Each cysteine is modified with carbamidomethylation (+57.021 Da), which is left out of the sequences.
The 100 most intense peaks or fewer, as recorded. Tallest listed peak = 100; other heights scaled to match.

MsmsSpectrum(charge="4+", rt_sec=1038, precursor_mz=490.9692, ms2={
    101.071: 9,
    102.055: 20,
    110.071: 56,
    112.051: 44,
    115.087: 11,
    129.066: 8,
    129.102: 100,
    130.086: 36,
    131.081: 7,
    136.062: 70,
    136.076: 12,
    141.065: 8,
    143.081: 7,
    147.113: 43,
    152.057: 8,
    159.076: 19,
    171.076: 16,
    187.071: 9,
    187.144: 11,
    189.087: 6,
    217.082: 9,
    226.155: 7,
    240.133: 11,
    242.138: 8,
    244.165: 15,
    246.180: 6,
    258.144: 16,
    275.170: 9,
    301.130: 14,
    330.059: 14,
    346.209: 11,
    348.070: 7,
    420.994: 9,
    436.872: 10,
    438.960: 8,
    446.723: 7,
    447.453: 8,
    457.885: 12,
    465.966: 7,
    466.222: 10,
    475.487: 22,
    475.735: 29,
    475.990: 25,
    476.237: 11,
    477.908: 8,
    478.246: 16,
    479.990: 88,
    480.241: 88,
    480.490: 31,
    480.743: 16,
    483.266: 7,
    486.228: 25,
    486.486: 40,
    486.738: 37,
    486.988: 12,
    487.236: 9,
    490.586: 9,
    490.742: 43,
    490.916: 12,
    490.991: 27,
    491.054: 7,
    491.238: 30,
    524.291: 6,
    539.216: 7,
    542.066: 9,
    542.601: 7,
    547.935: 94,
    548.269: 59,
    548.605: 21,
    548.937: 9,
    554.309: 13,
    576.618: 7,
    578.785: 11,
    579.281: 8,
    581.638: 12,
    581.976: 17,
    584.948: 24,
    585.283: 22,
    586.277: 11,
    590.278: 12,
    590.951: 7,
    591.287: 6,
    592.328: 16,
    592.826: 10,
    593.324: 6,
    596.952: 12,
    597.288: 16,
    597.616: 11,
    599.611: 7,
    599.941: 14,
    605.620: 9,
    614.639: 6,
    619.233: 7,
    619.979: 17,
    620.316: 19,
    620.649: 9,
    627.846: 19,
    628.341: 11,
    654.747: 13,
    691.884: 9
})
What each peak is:
| m/z | ion |
|---|---|
| 147.113 | y1 +K |
| 275.170 | y3 +GA |
| 346.209 | y4 +A |
| 483.266 | y5 +H |
| 242.138 | y5^2 |
| 554.309 | y6 +A |
| 457.885 | y13^3 |
| 447.453 | y16^4 +HYD |
| 539.216 | b9^2 |
| 619.233 | b10^2 +C |
| 654.747 | b11^2 +A |
| 129.102 | y1-H2O |
| 130.086 | y1-NH3 |
| 258.144 | y3-NH3 |
| 110.071 | immonium H |
| 136.076 | immonium Y |
Call: SSHYDTRDDCAVAHAGAK - confident, 99%
Modifications: only the fixed ones
Calculated monoisotopic mass: 1959.8493 Da
Precursor error: -0.8 ppm
Matched intensity: 19%
Cleavages seen: 10 of 17
Species: Homo sapiens
Specificity: one end was not made by the enzyme
Stretches of unproven order: H3-D5, T6-D9, G16-A17

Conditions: Source species: Homo sapiens. Protein cleavage by trypsin. Fragmentation | HCD.